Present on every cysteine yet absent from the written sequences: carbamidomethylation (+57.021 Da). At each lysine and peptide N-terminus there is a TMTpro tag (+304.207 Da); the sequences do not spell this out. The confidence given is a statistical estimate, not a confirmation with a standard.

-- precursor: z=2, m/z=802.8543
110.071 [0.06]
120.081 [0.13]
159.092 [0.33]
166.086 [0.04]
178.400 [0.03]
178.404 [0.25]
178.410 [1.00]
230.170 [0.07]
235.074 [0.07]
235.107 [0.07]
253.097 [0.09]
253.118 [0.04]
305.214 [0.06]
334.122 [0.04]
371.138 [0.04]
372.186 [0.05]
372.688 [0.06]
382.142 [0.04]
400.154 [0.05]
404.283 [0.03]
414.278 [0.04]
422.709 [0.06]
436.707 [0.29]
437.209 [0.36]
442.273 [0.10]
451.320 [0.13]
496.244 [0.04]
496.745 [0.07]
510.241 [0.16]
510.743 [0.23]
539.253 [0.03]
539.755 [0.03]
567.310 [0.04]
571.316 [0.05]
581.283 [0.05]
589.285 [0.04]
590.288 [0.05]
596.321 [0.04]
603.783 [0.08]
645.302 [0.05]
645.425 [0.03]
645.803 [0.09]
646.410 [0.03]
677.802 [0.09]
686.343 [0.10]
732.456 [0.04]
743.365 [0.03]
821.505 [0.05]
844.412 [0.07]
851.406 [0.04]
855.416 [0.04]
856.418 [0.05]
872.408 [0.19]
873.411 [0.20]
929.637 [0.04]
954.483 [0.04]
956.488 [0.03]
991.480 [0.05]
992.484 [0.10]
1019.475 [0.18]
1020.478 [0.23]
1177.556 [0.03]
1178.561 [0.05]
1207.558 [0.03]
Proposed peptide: HEDGEFWM[Oxidation]SF (almost certain)
Modified residues: oxidation on M8
Theoretical neutral mass: 1603.6938 Da
Matched intensity: 40%
Backbone bonds with an ion: 9 of 9
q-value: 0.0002
From protein: Calpain-2 catalytic subunit (CAPN2, P17655)
Precursor neutral mass: 1603.694 Da
Order not fixed by the main ion series: none
Fragment annotation: y1 (166.086) | y2 (253.118) | y3 (400.154) | b1 (442.273) | b2 (571.316) | b3 (686.343) | b4 (743.365) | b5 (872.408) | b5^2 (436.707) | b6 (1019.475) | b6^2 (510.241) | y2-18 (235.107) | y3-18 (382.142) | a1 (414.278) | a5 (844.412) | a6 (991.480) | imm H (110.071) | imm F (120.081) | imm W (159.092) | whole tag (305.214) | b5 iso1 (873.411) | b6 iso1 (1020.478)

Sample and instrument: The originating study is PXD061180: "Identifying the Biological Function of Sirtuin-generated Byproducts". Material from Homo sapiens was analysed. Sample conditions: strain: HCT116; material: cell lysate; extract: soluble fraction after 48-58 °C heat gradient; multiplexed treatments: water control, O-acetyl-ADP-ribose, ADP-ribose, nicotinamide, NAD, AMP (1 mM each). Cleavage enzyme: trypsin. Which instrument and fragmentation? Orbitrap Fusion Lumos and HCD.